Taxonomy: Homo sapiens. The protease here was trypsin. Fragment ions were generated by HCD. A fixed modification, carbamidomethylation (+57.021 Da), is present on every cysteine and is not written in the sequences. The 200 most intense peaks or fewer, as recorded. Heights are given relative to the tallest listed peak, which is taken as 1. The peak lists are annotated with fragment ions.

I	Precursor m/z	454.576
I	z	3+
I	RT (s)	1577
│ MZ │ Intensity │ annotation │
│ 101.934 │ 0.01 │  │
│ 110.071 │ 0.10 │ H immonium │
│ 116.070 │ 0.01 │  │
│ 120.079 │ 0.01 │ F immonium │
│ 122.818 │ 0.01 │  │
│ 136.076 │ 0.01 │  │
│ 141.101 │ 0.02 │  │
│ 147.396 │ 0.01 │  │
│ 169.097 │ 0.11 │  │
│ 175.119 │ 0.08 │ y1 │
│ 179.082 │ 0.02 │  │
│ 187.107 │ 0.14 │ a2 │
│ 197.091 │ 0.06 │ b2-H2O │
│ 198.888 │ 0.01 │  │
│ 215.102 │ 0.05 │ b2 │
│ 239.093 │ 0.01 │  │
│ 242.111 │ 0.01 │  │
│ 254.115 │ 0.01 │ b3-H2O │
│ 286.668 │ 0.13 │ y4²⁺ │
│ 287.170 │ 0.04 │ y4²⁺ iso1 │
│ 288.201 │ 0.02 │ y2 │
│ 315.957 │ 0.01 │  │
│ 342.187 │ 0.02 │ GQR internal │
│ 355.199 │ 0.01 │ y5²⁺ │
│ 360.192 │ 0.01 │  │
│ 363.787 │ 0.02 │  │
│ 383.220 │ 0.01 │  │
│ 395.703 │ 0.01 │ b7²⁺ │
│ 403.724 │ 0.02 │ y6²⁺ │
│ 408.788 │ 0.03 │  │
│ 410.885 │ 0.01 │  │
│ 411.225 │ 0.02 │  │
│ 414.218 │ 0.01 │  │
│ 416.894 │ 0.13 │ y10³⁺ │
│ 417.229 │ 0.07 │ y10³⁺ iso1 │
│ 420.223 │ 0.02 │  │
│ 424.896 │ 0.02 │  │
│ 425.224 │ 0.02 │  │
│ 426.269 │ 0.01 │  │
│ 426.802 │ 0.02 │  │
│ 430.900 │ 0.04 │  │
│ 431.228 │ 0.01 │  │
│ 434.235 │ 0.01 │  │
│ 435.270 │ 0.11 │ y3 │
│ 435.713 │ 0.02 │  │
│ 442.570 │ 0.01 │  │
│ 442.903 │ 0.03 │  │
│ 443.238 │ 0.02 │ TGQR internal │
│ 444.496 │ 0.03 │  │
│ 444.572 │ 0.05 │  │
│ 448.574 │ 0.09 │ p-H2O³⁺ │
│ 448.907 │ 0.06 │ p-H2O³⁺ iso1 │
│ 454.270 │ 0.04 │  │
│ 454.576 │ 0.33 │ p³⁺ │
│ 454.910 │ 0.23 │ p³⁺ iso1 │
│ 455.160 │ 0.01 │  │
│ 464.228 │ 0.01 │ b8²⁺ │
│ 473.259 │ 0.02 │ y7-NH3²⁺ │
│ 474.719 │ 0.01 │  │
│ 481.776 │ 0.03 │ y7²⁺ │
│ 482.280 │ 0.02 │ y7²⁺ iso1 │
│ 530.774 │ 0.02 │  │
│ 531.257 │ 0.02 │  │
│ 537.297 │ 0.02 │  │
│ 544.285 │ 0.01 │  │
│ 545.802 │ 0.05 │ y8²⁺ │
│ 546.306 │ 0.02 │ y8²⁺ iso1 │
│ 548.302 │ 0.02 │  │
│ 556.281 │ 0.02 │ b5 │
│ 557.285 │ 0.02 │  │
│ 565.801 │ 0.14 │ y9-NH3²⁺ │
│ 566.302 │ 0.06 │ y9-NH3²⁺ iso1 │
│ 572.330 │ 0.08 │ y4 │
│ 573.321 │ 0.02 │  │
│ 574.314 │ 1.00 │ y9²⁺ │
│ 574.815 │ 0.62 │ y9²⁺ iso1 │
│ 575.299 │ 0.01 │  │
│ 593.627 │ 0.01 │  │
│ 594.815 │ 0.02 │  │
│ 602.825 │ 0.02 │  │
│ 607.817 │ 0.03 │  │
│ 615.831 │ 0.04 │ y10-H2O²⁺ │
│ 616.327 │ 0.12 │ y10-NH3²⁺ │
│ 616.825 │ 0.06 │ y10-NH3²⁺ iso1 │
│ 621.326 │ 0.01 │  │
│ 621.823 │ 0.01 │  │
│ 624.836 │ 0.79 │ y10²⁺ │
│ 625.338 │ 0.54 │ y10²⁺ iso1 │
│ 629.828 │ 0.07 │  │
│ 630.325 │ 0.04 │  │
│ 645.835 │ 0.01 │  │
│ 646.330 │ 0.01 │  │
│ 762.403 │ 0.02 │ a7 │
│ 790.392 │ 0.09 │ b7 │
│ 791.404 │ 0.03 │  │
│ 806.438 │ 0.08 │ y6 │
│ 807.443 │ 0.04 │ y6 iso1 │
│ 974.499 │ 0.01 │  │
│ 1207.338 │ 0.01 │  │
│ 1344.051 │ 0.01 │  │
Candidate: (+42.01)-ATGQRPHHFLR
ID confidence: very high
Next best: n/a
Molecular formula: C60H92N22O15
Bond coverage: 10 of 10
From protein: Tryptophan--tRNA ligase, cytoplasmic (WARS1, P23381)
Protein positions: 123-133
Taxon: Homo sapiens